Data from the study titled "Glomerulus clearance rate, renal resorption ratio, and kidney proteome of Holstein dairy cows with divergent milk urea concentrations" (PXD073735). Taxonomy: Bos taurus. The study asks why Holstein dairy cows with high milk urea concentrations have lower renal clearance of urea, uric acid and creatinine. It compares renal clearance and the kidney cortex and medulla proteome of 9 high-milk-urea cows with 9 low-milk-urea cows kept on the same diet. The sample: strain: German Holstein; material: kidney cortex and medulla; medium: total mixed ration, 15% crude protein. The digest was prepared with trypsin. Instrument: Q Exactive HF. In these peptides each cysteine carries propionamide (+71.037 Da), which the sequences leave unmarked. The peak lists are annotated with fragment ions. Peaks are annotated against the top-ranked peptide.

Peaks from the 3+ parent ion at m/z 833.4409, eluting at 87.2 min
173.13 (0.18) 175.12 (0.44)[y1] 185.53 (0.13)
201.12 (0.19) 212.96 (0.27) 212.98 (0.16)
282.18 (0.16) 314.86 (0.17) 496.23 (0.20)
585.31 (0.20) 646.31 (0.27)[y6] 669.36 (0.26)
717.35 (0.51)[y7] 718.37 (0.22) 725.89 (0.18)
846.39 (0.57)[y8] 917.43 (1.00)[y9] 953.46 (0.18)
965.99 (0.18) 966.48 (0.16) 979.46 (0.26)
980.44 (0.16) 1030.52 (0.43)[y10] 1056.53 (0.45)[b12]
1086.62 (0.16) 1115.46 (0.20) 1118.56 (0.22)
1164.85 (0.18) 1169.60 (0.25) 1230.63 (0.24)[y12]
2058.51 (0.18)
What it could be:
* AGSLTAQEVGAALVSLLAEAEAEAAR (90%)
Elemental formula: C106H180N30O39 | Theoretical neutral mass: 2497.3024 Da | Error: -0.6 ppm | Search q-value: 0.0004 | Measured neutral mass: 2497.301 Da